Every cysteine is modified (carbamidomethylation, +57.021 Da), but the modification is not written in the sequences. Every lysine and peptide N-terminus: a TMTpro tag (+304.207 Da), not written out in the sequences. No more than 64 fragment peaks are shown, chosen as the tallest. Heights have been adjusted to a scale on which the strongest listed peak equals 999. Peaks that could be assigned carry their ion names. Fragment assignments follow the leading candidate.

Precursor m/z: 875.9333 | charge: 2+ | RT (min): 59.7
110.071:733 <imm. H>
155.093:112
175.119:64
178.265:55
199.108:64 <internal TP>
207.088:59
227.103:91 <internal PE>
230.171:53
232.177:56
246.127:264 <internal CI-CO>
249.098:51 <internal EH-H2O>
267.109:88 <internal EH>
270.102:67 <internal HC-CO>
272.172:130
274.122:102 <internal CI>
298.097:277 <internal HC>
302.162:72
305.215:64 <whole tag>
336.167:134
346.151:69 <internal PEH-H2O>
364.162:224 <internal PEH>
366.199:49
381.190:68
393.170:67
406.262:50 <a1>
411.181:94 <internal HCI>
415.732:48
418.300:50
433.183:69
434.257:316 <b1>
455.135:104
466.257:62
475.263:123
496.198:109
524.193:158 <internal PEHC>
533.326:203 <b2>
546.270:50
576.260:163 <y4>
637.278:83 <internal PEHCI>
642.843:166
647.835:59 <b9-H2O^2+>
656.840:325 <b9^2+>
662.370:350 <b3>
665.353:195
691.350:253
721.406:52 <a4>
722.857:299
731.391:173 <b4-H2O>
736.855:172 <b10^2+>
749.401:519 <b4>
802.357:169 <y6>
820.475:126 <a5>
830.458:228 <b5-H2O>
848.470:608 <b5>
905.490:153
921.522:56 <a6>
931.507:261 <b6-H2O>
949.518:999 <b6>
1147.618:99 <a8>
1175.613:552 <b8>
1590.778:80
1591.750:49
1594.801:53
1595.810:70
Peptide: EVESVTPEHCIF, probability 99%
Precursor mass error: -2.7 ppm; Cleavages seen: 9 of 11; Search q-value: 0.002; Taxon: Mus musculus; Observed mass: 1749.852 Da; Order not shown by the fragments: P7-E8, I11-F12

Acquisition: Sampled organism(s): Mus musculus. Sample conditions: material: heart. The sample was digested using trypsin. Instrument and fragmentation method: Orbitrap Fusion Lumos, HCD.